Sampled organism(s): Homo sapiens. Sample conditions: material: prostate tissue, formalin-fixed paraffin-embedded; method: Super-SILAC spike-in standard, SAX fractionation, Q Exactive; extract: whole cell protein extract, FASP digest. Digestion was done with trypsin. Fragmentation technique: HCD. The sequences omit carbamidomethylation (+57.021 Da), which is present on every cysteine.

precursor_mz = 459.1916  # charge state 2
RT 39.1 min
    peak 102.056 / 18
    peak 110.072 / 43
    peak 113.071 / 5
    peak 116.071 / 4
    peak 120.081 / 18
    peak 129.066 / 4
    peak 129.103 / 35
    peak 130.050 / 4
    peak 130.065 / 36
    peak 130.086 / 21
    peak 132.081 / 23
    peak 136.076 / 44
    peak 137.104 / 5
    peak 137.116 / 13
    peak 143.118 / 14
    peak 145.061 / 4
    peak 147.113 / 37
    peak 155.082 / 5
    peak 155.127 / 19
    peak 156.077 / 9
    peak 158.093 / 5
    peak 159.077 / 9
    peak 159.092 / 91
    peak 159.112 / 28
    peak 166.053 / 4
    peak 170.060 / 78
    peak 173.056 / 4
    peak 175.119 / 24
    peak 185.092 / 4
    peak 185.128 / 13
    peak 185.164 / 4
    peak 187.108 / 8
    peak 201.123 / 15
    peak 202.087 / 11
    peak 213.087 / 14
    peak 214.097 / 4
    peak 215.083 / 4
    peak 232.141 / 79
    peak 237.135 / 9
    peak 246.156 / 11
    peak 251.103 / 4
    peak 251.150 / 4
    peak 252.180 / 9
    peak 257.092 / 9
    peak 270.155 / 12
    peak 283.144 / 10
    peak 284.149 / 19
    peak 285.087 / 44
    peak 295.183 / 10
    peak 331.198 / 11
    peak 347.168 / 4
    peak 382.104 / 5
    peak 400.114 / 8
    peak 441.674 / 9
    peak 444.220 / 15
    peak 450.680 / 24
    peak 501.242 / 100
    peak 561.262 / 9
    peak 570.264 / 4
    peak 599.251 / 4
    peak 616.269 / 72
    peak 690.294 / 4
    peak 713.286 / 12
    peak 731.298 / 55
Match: WDN[Deamidated]GPDGR
Match probability: 0.99
PTMs: deamidation on N3 | Chemical formula: C38H52N12O15 | Calculated monoisotopic mass: 916.3675 Da | Error: +1.2 ppm | Source protein: Tubulin--tyrosine ligase-like protein 12 (TTLL12, Q14166) | Location: 589-596 | Taxon: Homo sapiens | Stretches of unproven order: none
Peak labels: 501.242 y5 | 159.092 immonium W | 232.141 y2 | 616.269 y6 | 731.298 y7 | 450.680 precursor-NH3++ | 175.119 y1 | 444.220 y4 | 213.087 internal-PD | 713.286 y7-H2O | 400.114 b3-NH3 | 158.093 y1-NH3 | 155.082 internal-GP | 185.092 internal-PD-CO | 347.168 y3 | 173.056 internal-N[Deamidated]G | 145.061 internal-N[Deamidated]G-CO